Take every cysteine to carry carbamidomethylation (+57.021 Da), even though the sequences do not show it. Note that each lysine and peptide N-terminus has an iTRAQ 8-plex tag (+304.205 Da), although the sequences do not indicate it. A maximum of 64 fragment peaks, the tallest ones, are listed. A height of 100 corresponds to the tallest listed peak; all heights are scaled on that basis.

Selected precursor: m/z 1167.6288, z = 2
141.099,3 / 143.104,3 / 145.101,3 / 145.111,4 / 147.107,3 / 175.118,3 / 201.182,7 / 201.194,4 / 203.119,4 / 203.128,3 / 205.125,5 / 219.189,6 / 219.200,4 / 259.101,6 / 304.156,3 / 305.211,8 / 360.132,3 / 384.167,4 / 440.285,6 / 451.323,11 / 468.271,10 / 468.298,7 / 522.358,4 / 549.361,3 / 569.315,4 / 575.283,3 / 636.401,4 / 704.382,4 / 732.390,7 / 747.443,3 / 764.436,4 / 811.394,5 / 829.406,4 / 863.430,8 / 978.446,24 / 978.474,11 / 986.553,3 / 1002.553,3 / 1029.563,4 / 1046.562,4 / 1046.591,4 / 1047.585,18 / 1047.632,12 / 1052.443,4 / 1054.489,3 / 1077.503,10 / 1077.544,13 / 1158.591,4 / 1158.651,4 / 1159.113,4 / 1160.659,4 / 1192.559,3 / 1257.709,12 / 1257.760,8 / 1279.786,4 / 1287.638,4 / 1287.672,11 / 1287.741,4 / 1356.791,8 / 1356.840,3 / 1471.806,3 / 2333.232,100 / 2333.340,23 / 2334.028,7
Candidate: YTYMDVPIPWQNAK
Posterior probability: 99%
Modifications: only the fixed ones | Elemental formula: C95[13C]14H164N24[15N]2O28S | Calculated mass: 2333.2339 Da | Matched intensity: 34% | Bonds covered: 11 of 13 | Precursor neutral mass: 2333.243 Da
Fragment annotation:
978.446: b5
1047.585: y6
1257.709: y8
1287.672: b8
451.323: y1
1077.503: b6
468.271: b1
863.430: b4
305.211: tag ion
1356.791: y9
732.390: b3
440.285: a1
1159.113: precursor-NH3++
569.315: b2
636.401: y3
1160.659: y7
522.358: y2
704.382: a3
747.443: y4-NH3
1471.806: y10

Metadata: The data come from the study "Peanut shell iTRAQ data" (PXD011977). Taxon: Arachis hypogaea. Conditions of this sample: run type: fraction series; material: shell; extract: high-pH reversed-phase peptide fraction; itraq channels: mixed treatment conditions. Protein cleavage by trypsin. Instrument | TripleTOF 5600.